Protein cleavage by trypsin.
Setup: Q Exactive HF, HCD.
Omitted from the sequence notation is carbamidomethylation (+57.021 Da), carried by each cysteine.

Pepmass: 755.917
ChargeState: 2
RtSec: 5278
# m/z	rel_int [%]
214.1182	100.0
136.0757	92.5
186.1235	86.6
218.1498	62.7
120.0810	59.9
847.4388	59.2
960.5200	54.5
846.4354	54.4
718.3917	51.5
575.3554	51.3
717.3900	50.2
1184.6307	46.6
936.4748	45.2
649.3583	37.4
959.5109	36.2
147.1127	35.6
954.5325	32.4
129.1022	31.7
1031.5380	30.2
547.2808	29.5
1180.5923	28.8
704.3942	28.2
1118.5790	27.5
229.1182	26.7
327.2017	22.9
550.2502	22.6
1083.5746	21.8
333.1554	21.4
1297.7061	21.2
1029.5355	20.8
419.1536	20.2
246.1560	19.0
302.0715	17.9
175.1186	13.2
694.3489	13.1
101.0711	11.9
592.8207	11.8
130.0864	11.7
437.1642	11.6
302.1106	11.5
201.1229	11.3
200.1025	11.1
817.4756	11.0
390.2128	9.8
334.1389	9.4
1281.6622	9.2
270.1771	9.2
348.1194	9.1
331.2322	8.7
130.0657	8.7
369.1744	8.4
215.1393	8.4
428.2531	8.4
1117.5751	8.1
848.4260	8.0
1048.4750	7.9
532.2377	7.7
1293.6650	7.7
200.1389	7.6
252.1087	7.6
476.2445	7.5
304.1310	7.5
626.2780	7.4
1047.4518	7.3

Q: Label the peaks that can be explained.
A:
147.1127: y1+
218.1498: y2+
331.2322: y3+
575.3554: y5+
704.3942: y6+
817.4756: y7+
954.5325: y8+
1083.5746: y9+
1184.6307: y10+
592.8207: y10++
1297.7061: y11+
649.3583: y11++
214.1182: b2+
327.2017: b3+
428.2531: b4+
694.3489: b6+
936.4748: b8+
1180.5923: b10+
1293.6650: b11+
129.1022: y1-H2O+
130.0864: y1-NH3+
200.1389: y2-H2O+
201.1229: y2-NH3+
186.1235: a2+
215.1393: internal-IT
120.0810: F immonium

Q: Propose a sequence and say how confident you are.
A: NVITEHLEPFIAK (0.99)
Likely also present: IDYSAIEGIATEAR, 2+, precursor 754.88. Ions: y1+ 175.1186, b2+ 229.1182, y2+ 246.1560, y4+ 476.2445, y5+ 547.2808, b5+ 550.2502, y7+ 717.3900, y9+ 959.5109, y11+ 1117.5751